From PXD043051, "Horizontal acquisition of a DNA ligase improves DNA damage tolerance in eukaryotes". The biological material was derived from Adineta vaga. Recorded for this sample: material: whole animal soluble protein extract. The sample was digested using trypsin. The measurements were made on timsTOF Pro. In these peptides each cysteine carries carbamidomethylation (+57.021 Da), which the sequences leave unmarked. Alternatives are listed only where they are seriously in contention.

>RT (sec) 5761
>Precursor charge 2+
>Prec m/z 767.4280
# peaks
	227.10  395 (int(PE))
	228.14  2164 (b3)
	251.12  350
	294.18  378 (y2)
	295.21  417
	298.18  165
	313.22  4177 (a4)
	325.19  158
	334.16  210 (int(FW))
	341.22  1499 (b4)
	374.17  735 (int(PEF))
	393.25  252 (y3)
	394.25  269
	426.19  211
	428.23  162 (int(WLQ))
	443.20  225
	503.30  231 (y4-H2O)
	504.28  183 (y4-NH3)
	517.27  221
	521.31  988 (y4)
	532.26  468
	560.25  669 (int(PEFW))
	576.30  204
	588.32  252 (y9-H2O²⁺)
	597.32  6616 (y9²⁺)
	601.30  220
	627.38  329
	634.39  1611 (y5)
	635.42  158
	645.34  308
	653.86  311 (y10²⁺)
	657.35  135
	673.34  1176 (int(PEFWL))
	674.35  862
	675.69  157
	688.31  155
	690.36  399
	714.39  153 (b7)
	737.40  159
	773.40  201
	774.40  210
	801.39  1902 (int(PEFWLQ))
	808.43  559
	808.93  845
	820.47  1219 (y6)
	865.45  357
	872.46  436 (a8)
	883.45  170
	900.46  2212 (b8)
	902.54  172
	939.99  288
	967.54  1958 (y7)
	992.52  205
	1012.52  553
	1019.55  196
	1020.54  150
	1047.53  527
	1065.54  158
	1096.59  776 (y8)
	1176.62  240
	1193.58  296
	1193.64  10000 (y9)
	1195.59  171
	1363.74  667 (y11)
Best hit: AVGIPEFWLQVFK
Certainty: almost certain, 99%
Modified residues: none
Molecular formula: C77H112N16O17
Calculated mass: 1532.8391 Da
Matched intensity: 79%
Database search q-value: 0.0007
Measured neutral mass: 1532.841 Da
Order not shown by the fragments: A1-V2, F12-K13